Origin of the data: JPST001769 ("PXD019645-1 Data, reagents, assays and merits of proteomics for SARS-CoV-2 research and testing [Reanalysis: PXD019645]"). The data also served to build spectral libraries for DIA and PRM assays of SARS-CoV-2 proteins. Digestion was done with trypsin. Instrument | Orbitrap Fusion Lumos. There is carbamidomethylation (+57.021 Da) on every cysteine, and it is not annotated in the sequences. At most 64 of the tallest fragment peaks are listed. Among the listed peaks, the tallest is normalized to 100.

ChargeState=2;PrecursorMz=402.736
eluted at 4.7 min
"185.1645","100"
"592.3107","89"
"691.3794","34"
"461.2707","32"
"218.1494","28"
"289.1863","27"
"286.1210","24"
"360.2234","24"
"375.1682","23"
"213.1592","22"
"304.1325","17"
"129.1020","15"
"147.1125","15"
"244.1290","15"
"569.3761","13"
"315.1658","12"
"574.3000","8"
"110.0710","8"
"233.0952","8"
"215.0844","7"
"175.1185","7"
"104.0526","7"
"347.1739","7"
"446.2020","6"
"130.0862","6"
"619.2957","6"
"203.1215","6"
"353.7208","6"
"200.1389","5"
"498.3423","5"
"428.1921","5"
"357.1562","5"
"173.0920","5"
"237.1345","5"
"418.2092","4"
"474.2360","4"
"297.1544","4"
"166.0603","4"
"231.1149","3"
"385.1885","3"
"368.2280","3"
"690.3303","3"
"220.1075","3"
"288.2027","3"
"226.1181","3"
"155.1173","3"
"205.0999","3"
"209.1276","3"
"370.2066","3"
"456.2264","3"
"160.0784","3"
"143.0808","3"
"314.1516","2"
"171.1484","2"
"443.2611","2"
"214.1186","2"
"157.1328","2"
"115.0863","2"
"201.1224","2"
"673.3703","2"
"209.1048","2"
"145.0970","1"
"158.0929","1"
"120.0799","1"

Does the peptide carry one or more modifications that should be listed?
No, there is none to report.

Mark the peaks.
104.0526: M immonium, 115.0863: AA-CO internal, 129.1020: y1-H2O, 130.0862: y1-NH3, 143.0808: AA internal, 145.0970: TA-CO internal, 147.1125: y1, 173.0920: TA internal, 185.1645: a2, 200.1389: y2-H2O, 201.1224: y2-NH3, 203.1215: VM-CO internal, 205.0999: MT-CO internal, 213.1592: b2, 214.1186: AAA internal, 215.0844: MT-H2O internal, 218.1494: y2, 226.1181: TAA-H2O internal, 231.1149: VM internal, 233.0952: MT internal, 244.1290: TAA internal, 286.1210: MTA-H2O internal, 289.1863: y3, 304.1325: MTA internal, 315.1658: TAAA internal, 360.2234: y4, 375.1682: MTAA internal, 443.2611: y5-H2O, 461.2707: y5, 574.3000: y6-H2O, 592.3107: y6, 673.3703: y7-H2O, 691.3794: y7

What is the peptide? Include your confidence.
IVMTAAAK
Probability: 0.99